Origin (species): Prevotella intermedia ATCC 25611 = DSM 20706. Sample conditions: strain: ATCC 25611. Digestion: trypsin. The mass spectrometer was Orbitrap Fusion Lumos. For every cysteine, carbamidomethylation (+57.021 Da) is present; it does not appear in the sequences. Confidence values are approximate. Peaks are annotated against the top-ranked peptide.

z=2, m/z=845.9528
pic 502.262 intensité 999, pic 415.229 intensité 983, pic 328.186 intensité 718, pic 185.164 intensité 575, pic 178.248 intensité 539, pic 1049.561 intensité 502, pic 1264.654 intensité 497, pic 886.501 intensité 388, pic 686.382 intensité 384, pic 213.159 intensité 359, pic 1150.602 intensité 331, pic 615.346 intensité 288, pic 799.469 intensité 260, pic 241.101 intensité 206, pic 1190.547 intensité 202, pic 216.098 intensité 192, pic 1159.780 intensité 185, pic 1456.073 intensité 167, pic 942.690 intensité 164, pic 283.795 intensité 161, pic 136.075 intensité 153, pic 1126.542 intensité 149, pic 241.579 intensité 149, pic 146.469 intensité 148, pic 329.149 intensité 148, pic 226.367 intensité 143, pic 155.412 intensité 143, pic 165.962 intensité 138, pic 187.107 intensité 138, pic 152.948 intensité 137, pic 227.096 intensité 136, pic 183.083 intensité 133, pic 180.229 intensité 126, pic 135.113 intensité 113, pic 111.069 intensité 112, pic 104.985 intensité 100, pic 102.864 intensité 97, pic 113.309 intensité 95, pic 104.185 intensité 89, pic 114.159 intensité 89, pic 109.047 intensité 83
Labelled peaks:
* 415.229 = y4
* 502.262 = y5
* 615.346 = y6
* 686.382 = y7
* 799.469 = y8
* 886.501 = y9
* 1049.561 = y10
* 1150.602 = y11
* 1264.654 = y12
* 213.159 = b2
* 328.186 = b3
* 187.107 = y2-NH3
* 185.164 = a2
* 216.098 = NT internal
* 136.075 = immonium Y
Peptide matches:
1. VLDVNTYSLAISPNGK	very high, 99%
Calculated monoisotopic mass: 1689.8938 Da | Explained intensity: 63% | Cleavages seen: 11 of 15